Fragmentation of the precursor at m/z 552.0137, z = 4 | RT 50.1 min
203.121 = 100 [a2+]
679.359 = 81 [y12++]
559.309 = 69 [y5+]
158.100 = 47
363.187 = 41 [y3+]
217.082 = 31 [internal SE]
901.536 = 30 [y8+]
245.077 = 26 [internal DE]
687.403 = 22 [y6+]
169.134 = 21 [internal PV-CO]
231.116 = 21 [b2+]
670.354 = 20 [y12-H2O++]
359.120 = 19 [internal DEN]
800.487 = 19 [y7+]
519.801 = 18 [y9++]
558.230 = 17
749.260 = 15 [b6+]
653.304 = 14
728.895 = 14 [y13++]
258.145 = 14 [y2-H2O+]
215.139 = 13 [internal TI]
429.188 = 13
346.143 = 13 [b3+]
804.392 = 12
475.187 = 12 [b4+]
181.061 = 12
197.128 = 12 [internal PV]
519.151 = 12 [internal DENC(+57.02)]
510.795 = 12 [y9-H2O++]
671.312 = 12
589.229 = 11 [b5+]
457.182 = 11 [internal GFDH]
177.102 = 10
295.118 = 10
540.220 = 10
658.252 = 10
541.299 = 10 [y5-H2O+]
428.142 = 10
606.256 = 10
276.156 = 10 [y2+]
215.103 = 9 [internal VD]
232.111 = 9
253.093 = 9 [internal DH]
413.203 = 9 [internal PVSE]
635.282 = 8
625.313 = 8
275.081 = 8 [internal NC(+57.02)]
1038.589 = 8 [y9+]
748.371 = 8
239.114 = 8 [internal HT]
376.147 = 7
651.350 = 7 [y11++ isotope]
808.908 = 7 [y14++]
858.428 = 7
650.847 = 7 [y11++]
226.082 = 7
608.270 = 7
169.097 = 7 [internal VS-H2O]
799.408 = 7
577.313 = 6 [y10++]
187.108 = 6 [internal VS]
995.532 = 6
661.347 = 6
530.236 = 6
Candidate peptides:
1. MVDENC(+57.02)VGFDHTIKPVSEK (confidence 0.99)
Modified residues: carbamidomethylation on C6
Cleavages seen: 15 of 18
Source protein: Multifunctional protein CAD (cad, A0A8C4HKD8)
Location: 790-808
Measured neutral mass: 2204.026 Da
Stretches of unproven order: M1-V2, P15-V16, E18-K19

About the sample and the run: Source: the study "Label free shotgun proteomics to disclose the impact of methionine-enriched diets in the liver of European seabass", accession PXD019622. Source species: Dicentrarchus labrax. Experimental condition: material: liver; time: 85 days of feeding. The peptides result from digestion with trypsin. The peptides were measured on Q Exactive.